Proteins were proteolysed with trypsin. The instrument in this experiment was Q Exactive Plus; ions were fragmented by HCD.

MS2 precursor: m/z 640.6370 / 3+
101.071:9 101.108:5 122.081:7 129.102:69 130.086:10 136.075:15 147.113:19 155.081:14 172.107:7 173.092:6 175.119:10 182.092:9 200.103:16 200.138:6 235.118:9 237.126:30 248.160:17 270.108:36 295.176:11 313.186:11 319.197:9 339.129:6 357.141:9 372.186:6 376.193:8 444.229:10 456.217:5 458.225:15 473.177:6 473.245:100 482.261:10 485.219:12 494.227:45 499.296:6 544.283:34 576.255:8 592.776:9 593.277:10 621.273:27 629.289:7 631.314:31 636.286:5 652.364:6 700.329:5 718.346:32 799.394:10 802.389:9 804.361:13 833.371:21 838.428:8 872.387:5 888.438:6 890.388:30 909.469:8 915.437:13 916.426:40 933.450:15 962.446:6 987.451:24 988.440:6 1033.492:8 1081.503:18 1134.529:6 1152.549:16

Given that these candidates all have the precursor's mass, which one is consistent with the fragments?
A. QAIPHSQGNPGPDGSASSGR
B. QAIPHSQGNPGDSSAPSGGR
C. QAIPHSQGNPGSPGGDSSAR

B: QAIPHSQGNPGDSSAPSGGR. Matched b and y ions by option: 9 for A, 15 for B and 9 for C.

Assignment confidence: almost certain
Annotation: y1 at 175.119 | y4 at 376.193 | y5 at 473.245 | y5++ at 237.126 | y6 at 544.283 | y7 at 631.314 | y8 at 718.346 | y9 at 833.371 | y10 at 890.388 | y11 at 987.451 | y11++ at 494.227 | y17++ at 804.361 | b2 at 200.103 | b3 at 313.186 | b9 at 933.450 | y5-NH3 at 456.217 | y8-H2O at 700.329 | y10-H2O at 872.387 | y11-H2O++ at 485.219 | b2-H2O at 182.092 | b3-H2O at 295.176 | b8-NH3 at 802.389 | b9-H2O at 915.437 | b9-NH3 at 916.426 | b9-H2O++ at 458.225 | b12-H2O++ at 592.776 | b13-H2O++ at 636.286 | a1 at 101.071 | a2 at 172.107 | internal PG at 155.081 | internal PH at 235.118 | internal PGD at 270.108 | internal PGDS at 357.141 | internal PHSQGN at 621.273 | b12-H2O++ isotope at 593.277
Another precursor seems to contribute: KAGDAADAVYATK, charge 2, m/z 640.83; its peaks: y1 at 147.113 | b2 at 200.138 | y2 at 248.160 | y3 at 319.197 | b4 at 372.186 | y4 at 482.261 | b7 at 629.289 | y6 at 652.364 | b9 at 799.394 | y8 at 838.428 | y9 at 909.469 | b11 at 1033.492 | y12 at 1152.549